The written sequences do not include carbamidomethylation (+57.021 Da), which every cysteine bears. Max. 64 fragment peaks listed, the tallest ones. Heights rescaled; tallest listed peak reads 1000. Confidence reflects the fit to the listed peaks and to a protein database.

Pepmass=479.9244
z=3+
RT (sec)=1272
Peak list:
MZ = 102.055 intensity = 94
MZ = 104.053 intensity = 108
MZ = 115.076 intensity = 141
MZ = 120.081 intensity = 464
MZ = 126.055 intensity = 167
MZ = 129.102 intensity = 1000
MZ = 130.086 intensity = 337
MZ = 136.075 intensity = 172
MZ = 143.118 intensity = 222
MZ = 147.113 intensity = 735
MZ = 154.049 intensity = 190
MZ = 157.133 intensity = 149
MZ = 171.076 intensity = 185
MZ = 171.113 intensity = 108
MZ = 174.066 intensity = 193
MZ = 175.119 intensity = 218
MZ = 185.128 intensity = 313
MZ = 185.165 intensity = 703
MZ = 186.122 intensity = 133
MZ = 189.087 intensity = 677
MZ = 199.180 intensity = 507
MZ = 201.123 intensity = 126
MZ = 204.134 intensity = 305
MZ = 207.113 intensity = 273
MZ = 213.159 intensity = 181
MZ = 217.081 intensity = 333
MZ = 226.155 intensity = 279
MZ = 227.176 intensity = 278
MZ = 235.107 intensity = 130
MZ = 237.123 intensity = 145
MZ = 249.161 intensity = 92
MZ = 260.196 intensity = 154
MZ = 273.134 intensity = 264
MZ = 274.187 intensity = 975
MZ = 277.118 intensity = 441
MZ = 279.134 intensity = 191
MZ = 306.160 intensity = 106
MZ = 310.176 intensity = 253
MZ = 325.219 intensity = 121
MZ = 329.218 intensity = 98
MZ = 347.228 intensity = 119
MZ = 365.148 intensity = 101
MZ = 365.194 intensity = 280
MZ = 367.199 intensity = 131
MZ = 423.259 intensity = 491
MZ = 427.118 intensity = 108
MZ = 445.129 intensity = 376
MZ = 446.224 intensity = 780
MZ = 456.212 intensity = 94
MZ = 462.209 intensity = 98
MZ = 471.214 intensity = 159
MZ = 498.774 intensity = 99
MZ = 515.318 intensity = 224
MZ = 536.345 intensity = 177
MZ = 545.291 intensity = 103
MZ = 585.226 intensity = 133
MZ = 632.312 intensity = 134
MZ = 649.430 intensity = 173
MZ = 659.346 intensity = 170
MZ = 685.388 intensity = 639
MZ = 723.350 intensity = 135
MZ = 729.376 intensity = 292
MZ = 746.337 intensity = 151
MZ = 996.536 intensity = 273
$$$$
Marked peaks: 102.055 [immonium E] | 129.102 [y1-H2O] | 130.086 [y1-NH3] | 147.113 [y1] | 189.087 [a2] | 217.081 [b2] | 365.194 [y6++] | 498.774 [y9++] | 729.376 [y6] | 996.536 [y9]
Top hit: SEPKPGLPEDLQK
How sure: 0.90
Calculated mass: 1436.7511 Da
Share of listed intensity explained: 24%
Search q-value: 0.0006
Protein: Protein CMSS1 (CMSS1, Q9BQ75)
Residues: 85-97
Stretches of unproven order: S1-E2, P3-K4, P5-L7, P8-Q12

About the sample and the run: Derived from Homo sapiens. Sample conditions: strain: HEK293T; material: cell lysate; extract: anti-FLAG immunoprecipitate, 3×FLAG peptide eluate; time: 48 h after transfection. The proteins were cleaved with trypsin. Run on Q Exactive HF, fragmented with HCD.